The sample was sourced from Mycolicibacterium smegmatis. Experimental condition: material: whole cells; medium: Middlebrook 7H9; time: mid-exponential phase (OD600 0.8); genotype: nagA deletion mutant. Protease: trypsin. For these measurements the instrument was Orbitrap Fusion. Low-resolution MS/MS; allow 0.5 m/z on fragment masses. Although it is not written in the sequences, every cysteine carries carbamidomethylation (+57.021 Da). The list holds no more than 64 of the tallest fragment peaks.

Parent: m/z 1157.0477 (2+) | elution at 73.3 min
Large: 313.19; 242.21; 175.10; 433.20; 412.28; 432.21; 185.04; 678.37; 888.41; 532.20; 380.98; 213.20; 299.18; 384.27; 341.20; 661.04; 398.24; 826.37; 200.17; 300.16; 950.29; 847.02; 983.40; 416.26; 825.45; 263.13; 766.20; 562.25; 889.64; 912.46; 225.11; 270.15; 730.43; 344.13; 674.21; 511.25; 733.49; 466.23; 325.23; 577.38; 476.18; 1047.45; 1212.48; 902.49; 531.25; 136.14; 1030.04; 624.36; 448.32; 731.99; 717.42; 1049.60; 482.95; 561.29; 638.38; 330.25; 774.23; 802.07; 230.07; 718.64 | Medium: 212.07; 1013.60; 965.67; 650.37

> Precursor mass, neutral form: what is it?
M = (m/z − 1.00728) × 2 = 2312.081 Da.

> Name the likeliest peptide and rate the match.
1) IQAVVYVAGAENDASFTEDDAK, 99%

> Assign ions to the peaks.
mz,ion
136.14,imm. Y
200.17,y2-H2O
225.11,b2-NH3
242.21,b2
313.19,b3
384.27,a4
412.28,b4
448.32,y4
511.25,b5
577.38,y5
678.37,y6
825.45,y7
912.46,y8
983.40,y9
1212.48,y11

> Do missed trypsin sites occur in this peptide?
No, none.

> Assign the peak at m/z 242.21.
That peak, m/z 242.21, is b2: the first 2 residues (IQ), charge 1+.